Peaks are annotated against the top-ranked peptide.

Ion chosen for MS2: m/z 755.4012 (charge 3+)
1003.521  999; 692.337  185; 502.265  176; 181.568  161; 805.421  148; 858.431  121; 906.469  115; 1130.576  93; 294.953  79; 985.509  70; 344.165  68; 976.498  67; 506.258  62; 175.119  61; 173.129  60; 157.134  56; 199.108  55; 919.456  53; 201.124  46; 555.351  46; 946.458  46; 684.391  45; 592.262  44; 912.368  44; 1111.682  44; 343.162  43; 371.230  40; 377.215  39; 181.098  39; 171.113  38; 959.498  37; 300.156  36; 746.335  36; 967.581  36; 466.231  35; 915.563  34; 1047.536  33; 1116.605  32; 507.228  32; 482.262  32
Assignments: {"y1 +R": 175.119, "y3 +TT": 377.215, "y4 +E": 506.258, "y5 +W": 692.337, "y6 +L": 805.421, "y7 +T": 906.469, "y8 +P": 1003.521, "y8^2": 502.265, "y9 +I": 1116.605, "b5": 555.351, "b6 +E": 684.391, "b8 +YE": 976.498, "b9 +A": 1047.536, "y8-H2O": 985.509, "b10-H2O": 1130.576, "a2": 157.134, "internal-PT-CO": 171.113, "internal-IS-CO": 173.129, "internal-PT-H2O": 181.098, "internal-PT": 199.108, "internal-IS": 201.124, "internal-K(+42.01)E": 300.156, "internal-SIK(+42.01)": 371.230, "internal-K(+42.01)EYE": 592.262}
Top candidate: AISIK(+42.01)EYEATIPTLWETTR
Probability correct: 95%
Other contenders: nothing close
Modified residues: acetylation on K5; Elemental formula: C103H162N24O33; Precursor mass error: +3.6 ppm; Intensity explained: 74%; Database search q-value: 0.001; From protein: Alpha-1,2 mannosyltransferase KTR1 (KTR1, P27810); Neutral mass: 2263.182 Da; Cleavage: one end was not made by the enzyme

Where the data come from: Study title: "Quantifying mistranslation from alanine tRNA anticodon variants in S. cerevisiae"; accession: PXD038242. Sample from Saccharomyces cerevisiae. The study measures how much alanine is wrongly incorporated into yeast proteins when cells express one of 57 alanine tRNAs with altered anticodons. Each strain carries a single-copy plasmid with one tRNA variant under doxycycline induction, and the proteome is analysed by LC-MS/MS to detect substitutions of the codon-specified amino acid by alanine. The sample: material: cells; medium: medium lacking leucine and uracil. Proteins were digested with trypsin. Acquisition: HCD on Orbitrap Eclipse.